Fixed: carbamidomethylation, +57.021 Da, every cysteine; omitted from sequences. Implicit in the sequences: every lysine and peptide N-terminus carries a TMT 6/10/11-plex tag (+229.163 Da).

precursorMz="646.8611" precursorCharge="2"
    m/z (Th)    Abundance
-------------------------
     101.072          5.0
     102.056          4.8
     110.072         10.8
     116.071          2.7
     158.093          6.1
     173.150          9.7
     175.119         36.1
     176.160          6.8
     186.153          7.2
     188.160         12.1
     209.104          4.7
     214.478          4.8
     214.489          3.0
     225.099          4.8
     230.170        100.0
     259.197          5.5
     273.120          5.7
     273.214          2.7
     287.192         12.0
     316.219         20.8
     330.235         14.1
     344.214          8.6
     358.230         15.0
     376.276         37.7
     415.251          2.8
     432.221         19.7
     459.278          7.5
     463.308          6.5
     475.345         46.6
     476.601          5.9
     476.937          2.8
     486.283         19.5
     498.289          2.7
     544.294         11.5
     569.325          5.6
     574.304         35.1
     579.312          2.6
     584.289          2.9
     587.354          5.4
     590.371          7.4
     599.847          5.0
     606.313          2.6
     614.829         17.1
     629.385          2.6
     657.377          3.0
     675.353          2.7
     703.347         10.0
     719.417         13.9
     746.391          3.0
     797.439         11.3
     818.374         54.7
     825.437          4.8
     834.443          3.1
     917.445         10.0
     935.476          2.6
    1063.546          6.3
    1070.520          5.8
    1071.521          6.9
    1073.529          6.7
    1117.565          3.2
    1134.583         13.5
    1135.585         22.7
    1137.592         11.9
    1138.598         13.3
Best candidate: GATDEDVK - very high
Modified residues: only the fixed ones | Formula: C49[13C]8H95N11[15N]2O20 | Calculated monoisotopic mass: 1291.7025 Da | Mass error: +3.9 ppm | Explained intensity: 50% | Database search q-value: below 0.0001 | Source protein: DnaJ homolog subfamily B member 4 (Dnajb4, Q9D832) | Residues: 14-21 | Organism: Mus musculus
Fragment annotation: 376.276 = y1+, 475.345 = y2+, 590.371 = y3+, 719.417 = y4+, 834.443 = y5+, 287.192 = b1+, 358.230 = b2+, 459.278 = b3+, 574.304 = b4+, 703.347 = b5+, 818.374 = b6+, 917.445 = b7+, 259.197 = a1+, 330.235 = a2+, 675.353 = a5+, 102.056 = imm E, 230.170 = cleaved tag

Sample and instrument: Organism of origin: Mus musculus. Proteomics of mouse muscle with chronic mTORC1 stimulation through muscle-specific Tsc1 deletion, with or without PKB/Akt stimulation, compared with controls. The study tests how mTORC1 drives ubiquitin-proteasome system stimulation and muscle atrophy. Experimental condition: material: skeletal muscle. Proteolytic enzyme: trypsin. Instrument: Q Exactive HF.